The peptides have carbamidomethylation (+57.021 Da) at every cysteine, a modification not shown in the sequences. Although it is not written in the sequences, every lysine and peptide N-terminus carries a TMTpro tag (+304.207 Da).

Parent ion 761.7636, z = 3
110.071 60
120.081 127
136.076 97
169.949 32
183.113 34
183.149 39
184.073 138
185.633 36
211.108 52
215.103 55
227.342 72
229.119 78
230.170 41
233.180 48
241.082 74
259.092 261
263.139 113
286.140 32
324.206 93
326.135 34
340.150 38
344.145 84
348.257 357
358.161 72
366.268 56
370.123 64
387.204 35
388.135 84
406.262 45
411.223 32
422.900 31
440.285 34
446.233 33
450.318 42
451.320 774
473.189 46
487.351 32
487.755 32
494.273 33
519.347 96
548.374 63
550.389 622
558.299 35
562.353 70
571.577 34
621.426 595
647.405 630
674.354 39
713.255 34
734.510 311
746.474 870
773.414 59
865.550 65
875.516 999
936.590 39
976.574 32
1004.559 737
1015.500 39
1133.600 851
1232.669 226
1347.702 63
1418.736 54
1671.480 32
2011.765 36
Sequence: TLQVEEEVDAMLAVK, 99%
Modified residues: only the fixed ones; Formula: C88[13C]14H173N19[15N]4O32S; Theoretical neutral mass: 2282.2689 Da; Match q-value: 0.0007; From protein: Synaptotagmin-1 (Syt1, P21707); Organism: Rattus norvegicus
Ion assignments: int(VE-H2O) 211.11; int(VD) 215.10; int(VE) 229.12; int(EE-H2O) 241.08; int(EE) 259.09; int(VDA) 286.14; int(EVD-H2O) 326.14; int(VEE-H2O) 340.15; int(EVD) 344.15; int(VEE) 358.16; int(EEE-H2O) 370.12; int(AMLA) 387.20; int(EEE) 388.14; b1 406.26; y1 451.32; int(EEVD) 473.19; b2 519.35; y2 550.39; y3 621.43; b3 647.41; y4 734.51; b4 746.47; y5 865.55; b5 875.52; y6 936.59; b6 1004.56; b7 1133.60; b8 1232.67; b9 1347.70; b10 1418.74

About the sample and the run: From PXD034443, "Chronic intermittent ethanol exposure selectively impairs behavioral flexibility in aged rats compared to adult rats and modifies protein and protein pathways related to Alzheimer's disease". Sample source (organism): Rattus norvegicus. Enzymatic digestion was performed using trypsin. Recorded on Q Exactive HF.